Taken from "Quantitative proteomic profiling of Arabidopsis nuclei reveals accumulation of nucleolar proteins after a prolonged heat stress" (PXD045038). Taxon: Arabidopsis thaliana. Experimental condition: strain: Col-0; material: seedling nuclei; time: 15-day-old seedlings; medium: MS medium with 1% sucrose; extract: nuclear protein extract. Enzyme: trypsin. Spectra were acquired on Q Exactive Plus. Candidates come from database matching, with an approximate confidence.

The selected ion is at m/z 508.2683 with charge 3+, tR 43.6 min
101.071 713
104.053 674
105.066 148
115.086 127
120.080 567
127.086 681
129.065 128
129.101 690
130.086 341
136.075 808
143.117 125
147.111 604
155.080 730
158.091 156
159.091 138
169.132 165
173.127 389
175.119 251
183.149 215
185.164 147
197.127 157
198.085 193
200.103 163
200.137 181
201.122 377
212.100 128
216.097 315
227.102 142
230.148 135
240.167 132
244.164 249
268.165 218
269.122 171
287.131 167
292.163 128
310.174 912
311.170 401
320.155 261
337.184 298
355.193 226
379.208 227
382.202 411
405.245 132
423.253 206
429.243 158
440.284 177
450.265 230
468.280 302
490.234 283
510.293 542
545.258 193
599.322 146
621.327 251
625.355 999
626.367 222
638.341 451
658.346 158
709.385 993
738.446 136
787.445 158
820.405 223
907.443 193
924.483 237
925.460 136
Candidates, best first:
* GPLSLMSQAQSIYK	very high
Modifications: none | Calculated mass: 1521.7861 Da | Matched intensity: 67% | Cleavages seen: 11 of 13 | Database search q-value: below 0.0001 | Precursor neutral mass: 1521.783 Da | Order taken from the database: G1-P2, S7-Q8
Assignments: y6 at 709.385 | y2 at 310.174 | imm. Y at 136.075 | b2 at 155.080 | imm. Q at 101.071 | y1-18 at 129.101 | a2 at 127.086 | imm. M at 104.053 | y1 at 147.111 | y4 at 510.293 | y5 at 638.341 | y5-17^2 at 311.170 | internal LS-28 at 173.127 | internal LS at 201.122 | y1-17 at 130.086 | internal SQ at 216.097 | b5 at 468.280 | b4-18 at 337.184 | y5-17 at 621.327 | y8 at 924.483 | b5-18 at 450.265 | b4 at 355.193 | y7-17 at 820.405 | b3 at 268.165 | y3 at 423.253 | internal SQ-18 at 198.085 | y8-17 at 907.443 | a5 at 440.284 | internal SQA-18 at 269.122 | internal SQA at 287.131 | internal QA at 200.103 | b6 at 599.322 | a3 at 240.167 | y3-18 at 405.245 | y2-18 at 292.163